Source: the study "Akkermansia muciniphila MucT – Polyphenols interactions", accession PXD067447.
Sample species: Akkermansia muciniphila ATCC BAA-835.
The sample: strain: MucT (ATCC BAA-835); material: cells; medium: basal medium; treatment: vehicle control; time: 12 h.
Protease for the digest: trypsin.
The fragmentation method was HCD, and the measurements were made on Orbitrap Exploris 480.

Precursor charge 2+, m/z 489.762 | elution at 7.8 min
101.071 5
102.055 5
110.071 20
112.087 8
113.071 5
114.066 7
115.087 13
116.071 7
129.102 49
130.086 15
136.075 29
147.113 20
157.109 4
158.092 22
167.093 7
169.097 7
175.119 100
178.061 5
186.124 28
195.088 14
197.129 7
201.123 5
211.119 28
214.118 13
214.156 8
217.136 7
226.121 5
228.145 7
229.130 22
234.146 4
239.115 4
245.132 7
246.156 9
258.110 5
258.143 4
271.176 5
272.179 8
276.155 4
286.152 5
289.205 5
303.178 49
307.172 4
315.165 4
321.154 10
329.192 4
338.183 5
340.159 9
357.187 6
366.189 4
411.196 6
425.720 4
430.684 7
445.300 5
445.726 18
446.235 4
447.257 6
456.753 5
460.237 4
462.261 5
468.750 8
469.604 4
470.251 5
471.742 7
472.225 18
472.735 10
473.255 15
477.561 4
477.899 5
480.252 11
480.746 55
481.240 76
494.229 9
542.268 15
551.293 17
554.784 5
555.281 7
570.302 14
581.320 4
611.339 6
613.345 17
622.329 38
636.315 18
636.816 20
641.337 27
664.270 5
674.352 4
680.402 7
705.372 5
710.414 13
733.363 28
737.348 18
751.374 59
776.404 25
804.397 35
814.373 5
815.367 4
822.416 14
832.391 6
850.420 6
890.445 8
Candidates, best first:
#1 AREANVYR - moderate
#2 AREAAAYAR - very low
The fragments do not clearly separate these candidates.
Measured neutral mass: 977.509 Da
Labelled peaks (best match): 175.119 [y(1)+]; 338.183 [y(2)+]; 551.293 [y(4)+]; 622.329 [y(5)+]; 751.374 [y(6)+]; 228.145 [b(2)+]; 357.187 [b(3)+]; 542.268 [b(5)+]; 641.337 [b(6)+]; 804.397 [b(7)+]; 157.109 [y(1)-H2O+]; 158.092 [y(1)-NH3+]; 321.154 [y(2)-NH3+]; 733.363 [y(6)-H2O+]; 890.445 [y(7)-NH3+]; 445.726 [y(7)-NH3++]; 211.119 [b(2)-NH3+]; 340.159 [b(3)-NH3+]; 411.196 [b(4)-NH3+]; 329.192 [a(3)+]; 613.345 [a(6)+]; 776.404 [a(7)+]; 186.124 [internal NV-CO]; 214.118 [internal NV]; 286.152 [internal RE]; 102.055 [E immonium]; 112.087 [R-NH3 immonium]; 136.075 [Y immonium]